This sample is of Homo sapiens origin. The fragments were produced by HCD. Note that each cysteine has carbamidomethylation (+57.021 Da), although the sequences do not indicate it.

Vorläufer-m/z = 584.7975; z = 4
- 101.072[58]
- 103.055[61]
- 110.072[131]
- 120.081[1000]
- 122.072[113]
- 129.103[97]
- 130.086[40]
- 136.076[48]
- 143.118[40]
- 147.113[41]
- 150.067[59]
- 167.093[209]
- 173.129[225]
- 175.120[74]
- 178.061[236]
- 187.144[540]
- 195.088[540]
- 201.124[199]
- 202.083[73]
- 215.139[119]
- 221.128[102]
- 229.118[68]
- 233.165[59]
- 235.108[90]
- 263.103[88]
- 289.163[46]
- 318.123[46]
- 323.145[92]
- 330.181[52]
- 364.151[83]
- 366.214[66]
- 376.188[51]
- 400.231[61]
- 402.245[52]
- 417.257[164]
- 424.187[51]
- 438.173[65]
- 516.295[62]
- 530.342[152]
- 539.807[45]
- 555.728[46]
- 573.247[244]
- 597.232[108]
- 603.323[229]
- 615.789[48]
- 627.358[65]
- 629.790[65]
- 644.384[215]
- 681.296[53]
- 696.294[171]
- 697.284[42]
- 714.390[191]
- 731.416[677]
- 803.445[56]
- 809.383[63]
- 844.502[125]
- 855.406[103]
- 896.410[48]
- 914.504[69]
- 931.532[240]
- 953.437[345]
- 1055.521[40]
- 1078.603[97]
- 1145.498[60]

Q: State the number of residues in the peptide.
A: Number of residues: 20.

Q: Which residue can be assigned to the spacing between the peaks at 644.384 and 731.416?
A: The match is serine (S): gap 87.032, residue mass 87.032.

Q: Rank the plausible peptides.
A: {"GHQDKDTTFDLFSISNINRK": "99%"}

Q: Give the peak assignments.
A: 120.081 -> Imm-F | 731.416 -> y_6 | 195.088 -> b_2 | 573.247 -> b_10²⁺ | 931.532 -> y_8 | 173.129 -> int(SI-CO) | 644.384 -> y_5 | 167.093 -> a_2 | 201.124 -> int(SI) | 714.390 -> y_6-NH3 | 417.257 -> y_3 | 530.342 -> y_4 | 110.072 -> Imm-H | 844.502 -> y_7 | 129.103 -> y_1-H2O | 1078.603 -> y_9 | 323.145 -> b_3 | 235.108 -> int(FS) | 263.103 -> int(FD) | 364.151 -> int(TFD) | 202.083 -> int(SN) | 914.504 -> y_8-NH3 | 229.118 -> int(DL) | 366.214 -> y_6²⁺ | 629.790 -> b_11²⁺ | 438.173 -> b_4 | 627.358 -> y_5-NH3 | 400.231 -> y_3-NH3 | 101.072 -> Imm-Q | 681.296 -> b_6 | 376.188 -> int(FDL) | 539.807 -> y_9²⁺ | 147.113 -> y_1 | 130.086 -> y_1-NH3